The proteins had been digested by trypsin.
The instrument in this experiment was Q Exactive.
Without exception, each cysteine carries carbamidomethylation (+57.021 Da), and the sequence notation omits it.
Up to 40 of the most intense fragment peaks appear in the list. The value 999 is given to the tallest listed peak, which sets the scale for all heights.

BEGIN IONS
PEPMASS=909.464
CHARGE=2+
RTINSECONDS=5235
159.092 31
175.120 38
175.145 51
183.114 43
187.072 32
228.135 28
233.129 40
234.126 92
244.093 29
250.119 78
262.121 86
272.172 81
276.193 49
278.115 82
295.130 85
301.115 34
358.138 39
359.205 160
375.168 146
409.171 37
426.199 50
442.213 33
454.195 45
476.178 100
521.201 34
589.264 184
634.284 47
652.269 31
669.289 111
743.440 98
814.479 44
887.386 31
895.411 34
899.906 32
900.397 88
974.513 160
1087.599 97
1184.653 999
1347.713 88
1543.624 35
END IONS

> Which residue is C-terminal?
It is arginine (R).

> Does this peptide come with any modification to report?
No, nothing to report.

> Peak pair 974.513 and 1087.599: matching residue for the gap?
The spacing of 113.086 matches leucine or isoleucine (L/I), whose residue mass is 113.084.

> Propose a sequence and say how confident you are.
IGGENYPLCAGTLISPR
Probability: 0.99
Lower-ranked matches: n/a

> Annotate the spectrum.
175.120 y1; 272.172 y2; 359.205 y3; 743.440 y7; 814.479 y8; 974.513 y9; 1087.599 y10; 1184.653 y11; 1347.713 y12; 228.135 b3; 634.284 b6; 454.195 b5-NH3; 187.072 internal GE; 244.093 internal EN; 250.119 internal NY-CO; 278.115 internal NY; 301.115 internal GEN; 358.138 internal GGEN; 375.168 internal NYP; 442.213 internal PLCA

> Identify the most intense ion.
m/z 1184.653 represents y11, namely the last 11 residues (PLCAGTLISPR), charge 1+.

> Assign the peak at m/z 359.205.
m/z 359.205 represents y3, namely the last 3 residues (SPR), charge 1+.